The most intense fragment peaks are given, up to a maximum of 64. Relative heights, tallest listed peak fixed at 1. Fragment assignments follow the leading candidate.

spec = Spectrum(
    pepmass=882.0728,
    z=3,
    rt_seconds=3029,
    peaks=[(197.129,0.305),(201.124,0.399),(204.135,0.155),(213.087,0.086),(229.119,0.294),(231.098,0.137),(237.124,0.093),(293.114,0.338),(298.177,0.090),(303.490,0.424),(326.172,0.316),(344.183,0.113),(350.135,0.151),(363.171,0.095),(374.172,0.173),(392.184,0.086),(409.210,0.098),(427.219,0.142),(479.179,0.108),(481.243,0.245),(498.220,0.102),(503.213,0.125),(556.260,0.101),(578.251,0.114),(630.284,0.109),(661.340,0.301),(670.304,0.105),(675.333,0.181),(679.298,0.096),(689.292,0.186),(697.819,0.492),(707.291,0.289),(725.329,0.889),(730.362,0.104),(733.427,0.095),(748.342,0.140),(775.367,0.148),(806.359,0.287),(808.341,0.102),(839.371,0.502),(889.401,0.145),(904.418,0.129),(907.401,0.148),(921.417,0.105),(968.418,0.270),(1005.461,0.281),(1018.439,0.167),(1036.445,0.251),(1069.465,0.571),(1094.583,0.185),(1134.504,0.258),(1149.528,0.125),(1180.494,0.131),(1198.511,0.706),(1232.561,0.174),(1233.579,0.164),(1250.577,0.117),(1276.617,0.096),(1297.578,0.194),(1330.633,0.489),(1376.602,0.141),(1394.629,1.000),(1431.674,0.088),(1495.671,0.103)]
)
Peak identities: int. PV at 197.129, a(2) at 201.124, y(2) at 204.135, int. TE-H2O at 213.087, b(2) at 229.119, int. TE at 231.098, int. YE at 293.114, int. TPV at 298.177, int. PVE at 326.172, int. TEL at 344.183, int. YEG at 350.135, y(7)(2+) at 363.171, b(3)-H2O at 374.172, b(3) at 392.184, int. TPVE at 427.219, int. YEGE at 479.179, y(5) at 481.243, b(4)-H2O at 503.213, int. PVETE at 556.260, b(5) at 578.251, int. PVETEN at 670.304, a(6) at 679.298, y(13)(2+) at 697.819, b(6) at 707.291, y(7) at 725.329, y(14)(2+) at 748.342, b(7) at 806.359, y(8) at 839.371, b(8)-H2O at 889.401, y(9)-CH4SO at 904.418, b(8) at 907.401, y(9) at 968.418, y(10)-CH4SO at 1005.461, b(9)-H2O at 1018.439, b(9) at 1036.445, y(10) at 1069.465, y(11)-CH4SO at 1134.504, b(10) at 1149.528, y(11)-H2O at 1180.494, y(11) at 1198.511, b(11)-H2O at 1232.561, y(12)-CH4SO at 1233.579, b(11) at 1250.577, y(12) at 1297.578, y(13)-CH4SO at 1330.633, y(13)-H2O at 1376.602, y(13) at 1394.629, y(14)-CH4SO at 1431.674, y(14) at 1495.671
Potential peptides: {"EVYEGEVTELTPVETENPM(+15.99)GGYGK": "near certain, 99%"}
Formula: C114H174N26O44S
Precursor mass error: +2.6 ppm
Intensity explained: 84%
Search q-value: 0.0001
From protein: RuvB-like helicase 1 (pont, Q9VH07)
Protein positions: 129-152
Organism: Drosophila melanogaster
Observed mass: 2643.197 Da

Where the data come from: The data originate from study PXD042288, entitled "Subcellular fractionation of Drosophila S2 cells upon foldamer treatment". Sample: Drosophila melanogaster. Sample details: material: cultured cells; medium: Schneider's Drosophila medium; time: 48 h. Digestion enzyme: trypsin. Instrument: Q Exactive HF, HCD.